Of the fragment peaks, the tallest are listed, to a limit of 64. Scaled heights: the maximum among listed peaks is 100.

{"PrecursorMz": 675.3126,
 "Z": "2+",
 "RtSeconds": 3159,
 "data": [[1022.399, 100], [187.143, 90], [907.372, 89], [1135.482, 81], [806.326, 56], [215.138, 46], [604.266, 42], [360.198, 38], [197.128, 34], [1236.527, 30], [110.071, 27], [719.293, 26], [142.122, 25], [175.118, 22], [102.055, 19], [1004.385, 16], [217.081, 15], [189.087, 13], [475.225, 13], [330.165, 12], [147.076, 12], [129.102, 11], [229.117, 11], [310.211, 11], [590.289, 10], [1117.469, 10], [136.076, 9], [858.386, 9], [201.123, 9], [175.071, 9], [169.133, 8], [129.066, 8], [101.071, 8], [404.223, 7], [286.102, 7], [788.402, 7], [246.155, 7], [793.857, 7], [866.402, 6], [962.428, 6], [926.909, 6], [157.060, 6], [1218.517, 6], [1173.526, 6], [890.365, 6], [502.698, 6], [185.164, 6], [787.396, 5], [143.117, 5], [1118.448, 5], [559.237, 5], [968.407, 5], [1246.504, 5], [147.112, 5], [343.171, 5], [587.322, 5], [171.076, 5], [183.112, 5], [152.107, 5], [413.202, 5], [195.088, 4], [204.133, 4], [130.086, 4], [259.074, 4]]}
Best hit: ITLDTSDEDNAR, almost certain
Modified residues: none; Elemental formula: C53H88N16O25; Theoretical neutral mass: 1348.6107 Da; Share of listed intensity explained: 75%; Cleavages seen: 11 of 11; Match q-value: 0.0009; Taxon: Mytilus edulis; Precursor neutral mass: 1348.611 Da; Specificity: one end was not made by the enzyme
Marked peaks:
* 102.055 = immonium E
* 171.076 = internal TS-H2O
* 175.118 = y1
* 187.143 = a2
* 189.087 = internal TS
* 197.128 = b2-H2O
* 201.123 = internal LD-CO
* 215.138 = b2
* 217.081 = internal DT
* 229.117 = internal LD
* 246.155 = y2
* 310.211 = b3-H2O
* 330.165 = internal TLD
* 343.171 = y3-NH3
* 360.198 = y3
* 475.225 = y4
* 502.698 = y9-H2O 2+
* 559.237 = y10-H2O 2+
* 604.266 = y5
* 719.293 = y6
* 806.326 = y7
* 907.372 = y8
* 1004.385 = y9-H2O
* 1022.399 = y9
* 1117.469 = y10-H2O
* 1118.448 = y10-NH3
* 1135.482 = y10
* 1218.517 = y11-H2O
* 1236.527 = y11

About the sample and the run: The biological material was derived from Mytilus edulis. Conditions of this sample: material: digestive gland mitochondria; extract: phosphoprotein enrichment; treatment: hypoxia-reoxygenation (10 min anoxia, 15 min reoxygenation). Proteolysis was carried out with trypsin. What were the spectra measured on? Q Exactive.